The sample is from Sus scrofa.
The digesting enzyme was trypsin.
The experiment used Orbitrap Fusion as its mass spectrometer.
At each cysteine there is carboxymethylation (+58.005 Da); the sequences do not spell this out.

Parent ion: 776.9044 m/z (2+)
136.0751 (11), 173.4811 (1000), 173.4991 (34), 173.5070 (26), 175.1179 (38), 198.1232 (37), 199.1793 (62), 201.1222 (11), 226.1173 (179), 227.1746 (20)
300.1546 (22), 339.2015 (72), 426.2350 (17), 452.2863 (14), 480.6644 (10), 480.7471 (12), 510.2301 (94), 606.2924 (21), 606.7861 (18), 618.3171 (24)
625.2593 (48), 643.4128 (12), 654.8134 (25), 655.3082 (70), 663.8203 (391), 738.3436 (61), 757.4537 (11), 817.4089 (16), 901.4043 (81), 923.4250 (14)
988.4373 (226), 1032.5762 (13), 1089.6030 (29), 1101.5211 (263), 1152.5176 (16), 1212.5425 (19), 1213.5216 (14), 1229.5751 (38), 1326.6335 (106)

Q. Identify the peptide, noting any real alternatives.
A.
* LLPQLSYLDGYDR	0.99

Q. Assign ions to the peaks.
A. 136.0751: immonium Y, 175.1179: y1, 198.1232: internal PQ-CO, 199.1793: a2, 201.1222: internal LS, 226.1173: internal PQ, 227.1746: b2, 339.2015: internal LPQ, 426.2350: internal PQLS, 452.2863: b4, 510.2301: y4, 606.2924: y10-H2O^2, 606.7861: y10-NH3^2, 625.2593: y5, 654.8134: y11-H2O^2, 655.3082: y11-NH3^2, 663.8203: y11^2, 738.3436: y6, 901.4043: y7, 988.4373: y8, 1101.5211: y9, 1212.5425: y10-NH3, 1229.5751: y10, 1326.6335: y11

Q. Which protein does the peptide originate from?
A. Acidic leucine-rich nuclear phosphoprotein 32 family member (A0A8D0T8X4), residues 138 to 150 (shared; other genes: 12).

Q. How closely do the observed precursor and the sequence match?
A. Theoretical m/z = 776.9039, thus error = +0.6 ppm.